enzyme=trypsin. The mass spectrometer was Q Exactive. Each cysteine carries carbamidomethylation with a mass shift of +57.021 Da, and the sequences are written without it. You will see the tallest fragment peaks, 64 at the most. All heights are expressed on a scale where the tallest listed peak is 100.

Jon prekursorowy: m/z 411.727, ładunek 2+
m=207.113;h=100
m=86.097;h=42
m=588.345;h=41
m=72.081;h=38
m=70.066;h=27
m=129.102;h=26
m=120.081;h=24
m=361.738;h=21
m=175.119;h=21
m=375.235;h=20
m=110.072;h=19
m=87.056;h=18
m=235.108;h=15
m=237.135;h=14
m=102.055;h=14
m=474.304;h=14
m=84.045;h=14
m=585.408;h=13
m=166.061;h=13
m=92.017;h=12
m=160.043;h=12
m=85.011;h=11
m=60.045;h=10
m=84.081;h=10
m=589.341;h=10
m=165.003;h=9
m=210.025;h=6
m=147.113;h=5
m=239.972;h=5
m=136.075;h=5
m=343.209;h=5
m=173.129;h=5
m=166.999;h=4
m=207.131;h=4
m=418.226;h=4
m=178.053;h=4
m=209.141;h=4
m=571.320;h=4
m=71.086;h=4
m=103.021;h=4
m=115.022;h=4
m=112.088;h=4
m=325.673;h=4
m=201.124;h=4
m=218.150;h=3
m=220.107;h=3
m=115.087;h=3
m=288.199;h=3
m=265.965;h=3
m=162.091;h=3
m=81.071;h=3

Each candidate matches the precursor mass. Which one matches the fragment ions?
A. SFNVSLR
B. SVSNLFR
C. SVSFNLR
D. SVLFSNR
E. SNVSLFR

Answer A: SFNVSLR.

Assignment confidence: very high, 99%
Annotated peaks:
60.045,a(1)
72.081,imm. V
86.097,imm. L/I
87.056,imm. N
112.088,imm. R-NH3
120.081,imm. F
173.129,internal SL-CO
175.119,y(1)
201.124,internal SL
207.113,a(2)
235.108,b(2)
288.199,y(2)
375.235,y(3)
474.304,y(4)
571.320,y(5)-NH3
588.345,y(5)